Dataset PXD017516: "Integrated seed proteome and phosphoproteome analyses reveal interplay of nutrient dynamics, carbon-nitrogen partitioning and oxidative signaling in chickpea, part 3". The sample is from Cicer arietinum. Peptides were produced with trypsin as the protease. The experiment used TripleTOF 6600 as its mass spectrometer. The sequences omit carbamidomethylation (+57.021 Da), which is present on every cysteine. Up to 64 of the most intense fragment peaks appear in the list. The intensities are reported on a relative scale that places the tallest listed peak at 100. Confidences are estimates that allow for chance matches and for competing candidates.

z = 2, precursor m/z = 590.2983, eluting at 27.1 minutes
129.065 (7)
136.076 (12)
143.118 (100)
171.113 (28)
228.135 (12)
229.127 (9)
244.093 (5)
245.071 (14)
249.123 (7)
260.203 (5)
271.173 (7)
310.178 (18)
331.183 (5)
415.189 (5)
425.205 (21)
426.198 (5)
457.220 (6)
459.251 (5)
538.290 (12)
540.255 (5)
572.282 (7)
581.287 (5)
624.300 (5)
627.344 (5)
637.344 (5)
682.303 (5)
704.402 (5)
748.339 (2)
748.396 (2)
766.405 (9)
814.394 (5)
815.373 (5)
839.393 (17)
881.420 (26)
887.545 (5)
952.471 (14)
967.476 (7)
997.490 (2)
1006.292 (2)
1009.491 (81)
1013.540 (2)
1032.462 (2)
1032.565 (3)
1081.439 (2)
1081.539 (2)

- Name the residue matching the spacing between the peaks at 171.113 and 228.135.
  A residue mass of 57.021, that of glycine (G), matches the observed gap of 57.022.

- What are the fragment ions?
  y2+: 310.178
y3+: 425.205
y4+: 538.290
y6+: 766.405
y7+: 881.420
y8+: 952.471
y9+: 1009.491
b2+: 171.113
b3+: 228.135
y6-H2O+: 748.396
b7-H2O+: 624.300
a2+: 143.118
GA internal: 129.065
GAD internal: 244.093
imm(Y): 136.076

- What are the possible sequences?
  - GLGADEVLDYK | 99%

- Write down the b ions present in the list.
  b2 and b3.

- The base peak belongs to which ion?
  What appears at m/z 143.118 is a2+, namely the first 2 residues (GL), charge 1+, minus CO.

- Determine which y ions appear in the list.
  y2, y3, y4, y6, y7, y8 and y9.

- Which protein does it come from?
  Chloroplast envelope quinone oxidoreductase homolog (LOC101510505, A0A1S2YL16), residues 198 to 208.